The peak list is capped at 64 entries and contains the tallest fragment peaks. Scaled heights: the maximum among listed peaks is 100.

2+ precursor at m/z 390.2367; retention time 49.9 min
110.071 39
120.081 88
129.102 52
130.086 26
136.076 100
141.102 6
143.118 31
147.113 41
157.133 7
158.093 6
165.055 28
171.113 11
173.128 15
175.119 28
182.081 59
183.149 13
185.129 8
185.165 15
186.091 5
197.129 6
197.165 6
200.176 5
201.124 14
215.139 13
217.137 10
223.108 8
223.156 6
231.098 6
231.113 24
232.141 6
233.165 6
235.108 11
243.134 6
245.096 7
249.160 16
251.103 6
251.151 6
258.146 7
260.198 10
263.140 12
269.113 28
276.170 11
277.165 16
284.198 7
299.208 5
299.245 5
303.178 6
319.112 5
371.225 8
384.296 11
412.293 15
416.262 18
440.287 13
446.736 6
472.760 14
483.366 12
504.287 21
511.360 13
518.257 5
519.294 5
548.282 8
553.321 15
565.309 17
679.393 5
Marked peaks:
182.081	y1
269.113	y2
299.208	b3
412.293	b4
511.360	b5
251.103	y2-H2O
200.176	a2
384.296	a4
483.366	a5
284.198	int VAI
136.076	Imm-Y
Possible peptides:
1. KVAIVSY 95%
Formula: C37H62N8O10
Calculated mass: 778.4589 Da
Cleavages seen: 4 of 6
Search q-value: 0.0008
Observed mass: 778.459 Da
Cleavage: one end was not made by the enzyme
Stretches of unproven order: K1-A3

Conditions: Enzyme: trypsin. The instrument was Orbitrap Exploris 480, and the fragmentation method was HCD.